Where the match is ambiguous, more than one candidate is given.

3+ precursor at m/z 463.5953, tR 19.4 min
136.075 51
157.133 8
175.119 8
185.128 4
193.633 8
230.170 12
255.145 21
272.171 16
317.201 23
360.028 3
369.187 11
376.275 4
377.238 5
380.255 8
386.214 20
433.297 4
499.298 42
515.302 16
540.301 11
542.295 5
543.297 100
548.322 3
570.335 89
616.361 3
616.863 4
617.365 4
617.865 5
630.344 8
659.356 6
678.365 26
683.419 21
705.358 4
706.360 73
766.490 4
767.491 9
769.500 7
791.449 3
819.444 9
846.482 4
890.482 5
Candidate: [TMT6plex]-SPEYLAINPR [very strong, 99%]
Modified residues: a TMT 6/10/11-plex tag on the N-terminus; Formula: C60[13C]4H102N15[15N]O18; Theoretical neutral mass: 1387.7663 Da; Share of listed intensity explained: 84%; Cleavages seen: 8 of 9; Source protein: Glutathione S-transferase-like protein (CTHT_0011210, G0S0T9); Neutral mass: 1387.764 Da; Residues the ladder does not order: P2-E3
Identified fragments: 136.075 [imm. Y]; 157.133 [int LA-CO]; 175.119 [y1]; 185.128 [int LA]; 230.170 [intact tag]; 255.145 [y2-NH3]; 272.171 [y2]; 317.201 [b1]; 369.187 [y3-NH3]; 386.214 [y3]; 499.298 [y4]; 515.302 [a3]; 543.297 [b3]; 570.335 [y5]; 678.365 [a4]; 683.419 [y6]; 706.360 [b4]; 791.449 [a5]; 819.444 [b5]; 846.482 [y7]; 890.482 [b6]

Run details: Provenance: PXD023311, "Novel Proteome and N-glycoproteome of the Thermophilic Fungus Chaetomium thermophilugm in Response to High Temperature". organism=Thermochaetoides thermophila. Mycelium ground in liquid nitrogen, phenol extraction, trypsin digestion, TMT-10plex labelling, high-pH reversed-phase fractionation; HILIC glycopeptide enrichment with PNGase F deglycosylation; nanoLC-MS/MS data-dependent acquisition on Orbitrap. Conditions of this sample: strain: CGMCC 3.17990; material: mycelium; medium: CCM medium; time: 3 days growth; temperature: 30, 50 and 55 °C mixed in one TMT set; fraction: 8. Peptides were produced with trypsin as the protease. Fragment spectra were generated by HCD and measured on Q Exactive Plus.